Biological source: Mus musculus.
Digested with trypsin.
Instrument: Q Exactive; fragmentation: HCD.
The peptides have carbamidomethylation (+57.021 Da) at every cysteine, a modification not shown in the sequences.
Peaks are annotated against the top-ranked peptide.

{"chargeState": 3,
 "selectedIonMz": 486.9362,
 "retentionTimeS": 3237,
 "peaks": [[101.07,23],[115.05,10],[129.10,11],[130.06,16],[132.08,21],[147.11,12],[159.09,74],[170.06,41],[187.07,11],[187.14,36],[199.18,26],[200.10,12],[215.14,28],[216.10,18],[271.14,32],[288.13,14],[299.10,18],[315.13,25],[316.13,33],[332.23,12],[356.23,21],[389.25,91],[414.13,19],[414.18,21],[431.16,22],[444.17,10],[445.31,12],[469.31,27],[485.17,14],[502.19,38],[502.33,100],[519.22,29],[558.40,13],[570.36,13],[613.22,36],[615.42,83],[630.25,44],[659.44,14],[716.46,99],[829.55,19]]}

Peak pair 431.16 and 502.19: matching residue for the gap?
Taking the difference yields 71.03, in agreement with alanine (A), residue mass 71.04.

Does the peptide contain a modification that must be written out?
Yes, the peptide carries a diglycine remnant of ubiquitin on K10.

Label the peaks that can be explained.
y1	147.11
y2	389.25
y3	502.33
y4	615.42
y5	716.46
y6	829.55
b2	316.13
b3	431.16
b4	502.19
b5	630.25
y1-18	129.10
b5-17	613.22
a2	288.13
DA internal	187.07
IT-28 internal	187.14
AQ internal	200.10
IT internal	215.14
DAQ internal	315.13
LK[+114.0429] internal	356.23
EDAQ internal	444.17
LLK[+114.0429] internal	469.31
TLLK[+114.0429] internal	570.36
Q immonium	101.07
W immonium	159.09

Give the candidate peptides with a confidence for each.
WEDAQITLLK[+114.0429]K, probability 0.98

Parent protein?
Sorting nexin-2 (Snx2, Q9CWK8), residues 417 to 427.

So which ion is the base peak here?
That's y3 at m/z 502.33, in other words the last 3 residues (LKK), charge 1+.

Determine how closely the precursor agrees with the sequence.
-0.7 ppm, based on a calculated m/z of 486.9366.

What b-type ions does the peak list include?
b2, b3, b4 and b5.